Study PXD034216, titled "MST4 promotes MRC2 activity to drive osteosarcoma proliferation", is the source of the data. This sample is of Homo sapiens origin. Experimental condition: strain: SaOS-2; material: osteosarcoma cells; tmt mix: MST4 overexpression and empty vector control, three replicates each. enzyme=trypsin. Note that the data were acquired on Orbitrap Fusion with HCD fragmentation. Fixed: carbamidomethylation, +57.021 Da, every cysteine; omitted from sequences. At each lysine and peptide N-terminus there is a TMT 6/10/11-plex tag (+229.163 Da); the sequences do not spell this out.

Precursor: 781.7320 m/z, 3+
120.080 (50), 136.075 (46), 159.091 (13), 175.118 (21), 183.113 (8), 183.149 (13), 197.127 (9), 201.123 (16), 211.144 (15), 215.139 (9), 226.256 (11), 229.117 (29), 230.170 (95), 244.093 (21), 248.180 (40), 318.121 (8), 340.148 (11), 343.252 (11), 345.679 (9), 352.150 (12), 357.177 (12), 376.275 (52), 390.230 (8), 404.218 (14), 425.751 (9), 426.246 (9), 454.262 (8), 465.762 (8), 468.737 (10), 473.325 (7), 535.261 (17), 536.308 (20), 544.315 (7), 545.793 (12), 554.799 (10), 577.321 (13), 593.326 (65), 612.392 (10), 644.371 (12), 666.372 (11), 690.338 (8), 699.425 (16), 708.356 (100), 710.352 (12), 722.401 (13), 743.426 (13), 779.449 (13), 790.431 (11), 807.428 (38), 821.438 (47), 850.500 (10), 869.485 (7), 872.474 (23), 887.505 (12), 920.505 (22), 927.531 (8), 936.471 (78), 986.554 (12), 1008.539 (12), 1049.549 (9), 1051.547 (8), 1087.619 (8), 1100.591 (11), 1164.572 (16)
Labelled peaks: intact tag 230.170, y4-H2O++ 345.679, internal IDQ 357.177, y1 376.275, y2 536.308, b3 577.321, y3 593.326, y4-H2O 690.338, b4 708.356, b5-CH4SO 743.426, b5 807.428, y5 821.438, b6-CH4SO 872.474, y6 920.505, b6 936.471, b7 1049.549, y7 1051.547, b8-CH4SO 1100.591, b8 1164.572
Likeliest peptide: M(ox)VTMVEIDQMVIDGCK (very strong, 98%)
Calculated mass: 2342.1760 Da | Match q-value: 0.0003 | Observed mass: 2342.174 Da | Order not shown by the fragments: M1-T3, I12-D13